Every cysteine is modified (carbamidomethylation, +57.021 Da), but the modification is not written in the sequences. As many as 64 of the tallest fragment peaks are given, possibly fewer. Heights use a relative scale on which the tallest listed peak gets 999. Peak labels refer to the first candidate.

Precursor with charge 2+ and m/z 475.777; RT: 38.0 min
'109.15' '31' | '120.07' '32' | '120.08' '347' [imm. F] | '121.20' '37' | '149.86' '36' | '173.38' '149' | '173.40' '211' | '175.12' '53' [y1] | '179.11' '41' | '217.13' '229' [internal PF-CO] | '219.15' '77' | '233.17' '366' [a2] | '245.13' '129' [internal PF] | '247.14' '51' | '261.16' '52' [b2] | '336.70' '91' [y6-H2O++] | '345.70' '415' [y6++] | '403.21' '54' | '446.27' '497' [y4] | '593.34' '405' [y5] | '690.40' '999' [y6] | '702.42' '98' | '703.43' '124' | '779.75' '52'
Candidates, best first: {"FLPFTIGR": "secure"}
Theoretical neutral mass: 949.5385 Da | Intensity explained: 78% | Cleavages seen: 4 of 7 | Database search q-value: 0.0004 | From protein: ABC-2 family transporter protein (FEAC_12820, A0A0D8FXF6) | Stretches of unproven order: F1-L2, T5-G7

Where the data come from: The material is from Ferrimicrobium acidiphilum DSM 19497. Experimental condition: run type: fraction series; strain: DSM 19497; material: cells; fraction: basic reverse phase fraction 05. Digested with trypsin. Acquisition details: instrument Orbitrap Fusion, fragmentation HCD.